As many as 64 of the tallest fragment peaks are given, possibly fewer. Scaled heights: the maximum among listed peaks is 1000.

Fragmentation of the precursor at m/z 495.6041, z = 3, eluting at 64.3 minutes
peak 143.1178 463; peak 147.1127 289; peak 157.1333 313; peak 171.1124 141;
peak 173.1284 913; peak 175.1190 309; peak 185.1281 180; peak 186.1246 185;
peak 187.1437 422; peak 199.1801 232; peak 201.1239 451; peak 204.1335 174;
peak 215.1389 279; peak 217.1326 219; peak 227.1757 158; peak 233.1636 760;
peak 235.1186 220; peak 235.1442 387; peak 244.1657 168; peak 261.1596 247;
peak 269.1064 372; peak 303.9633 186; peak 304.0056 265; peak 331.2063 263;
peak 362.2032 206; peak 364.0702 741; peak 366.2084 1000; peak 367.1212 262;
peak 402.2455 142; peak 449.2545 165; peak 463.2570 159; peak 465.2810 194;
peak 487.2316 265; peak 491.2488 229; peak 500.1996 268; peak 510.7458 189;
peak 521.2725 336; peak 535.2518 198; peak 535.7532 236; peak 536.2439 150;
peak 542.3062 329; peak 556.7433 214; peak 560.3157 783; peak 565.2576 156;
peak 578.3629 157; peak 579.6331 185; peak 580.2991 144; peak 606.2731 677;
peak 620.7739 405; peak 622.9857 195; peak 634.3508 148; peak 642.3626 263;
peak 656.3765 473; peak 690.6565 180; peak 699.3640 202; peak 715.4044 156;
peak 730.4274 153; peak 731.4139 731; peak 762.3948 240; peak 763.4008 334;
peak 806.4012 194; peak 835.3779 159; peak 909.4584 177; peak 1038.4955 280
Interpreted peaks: y1 = 147.1127, y2 = 204.1335, y4 = 362.2032, y5 = 491.2488, y6 = 606.2731, b2 = 215.1389, b4 = 465.2810, b5 = 578.3629, y2-H2O = 186.1246, b6-H2O^2 = 331.2063, a2 = 187.1437
Candidate sequences:
* TIHLLTSLDEGTGK, confident, 99%
Precursor error: +1.5 ppm; Explained intensity: 16%; Backbone bonds with an ion: 8 of 13; Taxon: Bos taurus

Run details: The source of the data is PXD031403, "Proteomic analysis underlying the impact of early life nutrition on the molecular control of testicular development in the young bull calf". Material from Bos taurus was analysed. Sample conditions: material: testes parenchyma. Peptides were generated by digestion with trypsin. Fragment spectra were generated by HCD and measured on Q Exactive.